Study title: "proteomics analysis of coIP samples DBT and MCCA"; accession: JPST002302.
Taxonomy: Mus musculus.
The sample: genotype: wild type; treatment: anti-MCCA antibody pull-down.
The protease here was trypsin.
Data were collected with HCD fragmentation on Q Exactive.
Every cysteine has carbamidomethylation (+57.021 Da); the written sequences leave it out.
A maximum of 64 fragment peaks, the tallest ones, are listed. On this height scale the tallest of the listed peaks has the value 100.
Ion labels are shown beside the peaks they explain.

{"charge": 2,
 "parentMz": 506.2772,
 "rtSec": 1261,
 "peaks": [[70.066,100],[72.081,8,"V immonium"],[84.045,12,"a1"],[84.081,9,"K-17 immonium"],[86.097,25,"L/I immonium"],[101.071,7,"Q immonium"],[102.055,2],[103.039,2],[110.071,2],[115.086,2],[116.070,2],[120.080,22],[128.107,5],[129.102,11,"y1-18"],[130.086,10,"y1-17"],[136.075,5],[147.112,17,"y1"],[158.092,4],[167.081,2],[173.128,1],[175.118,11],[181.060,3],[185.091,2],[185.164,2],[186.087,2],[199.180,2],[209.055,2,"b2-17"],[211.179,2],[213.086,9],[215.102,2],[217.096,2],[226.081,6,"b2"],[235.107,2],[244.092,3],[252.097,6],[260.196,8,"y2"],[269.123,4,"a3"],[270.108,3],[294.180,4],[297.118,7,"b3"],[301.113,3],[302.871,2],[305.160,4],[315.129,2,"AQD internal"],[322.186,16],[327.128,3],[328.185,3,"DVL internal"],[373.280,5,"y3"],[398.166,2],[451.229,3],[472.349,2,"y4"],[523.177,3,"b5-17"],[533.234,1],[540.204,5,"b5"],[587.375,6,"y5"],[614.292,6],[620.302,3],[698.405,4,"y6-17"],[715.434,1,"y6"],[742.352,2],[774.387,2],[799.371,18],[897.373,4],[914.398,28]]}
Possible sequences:
1) [Gln->pyro-Glu]-QNAQDVLLK: very strong, 99%
Modifications: cyclisation to pyroglutamate on the N-terminus | Chemical formula: C44H74N12O15 | Calculated mass: 1010.5397 Da | Share of listed intensity explained: 35% | Species: Mus musculus | Residues whose order the peaks leave open: Q1-N2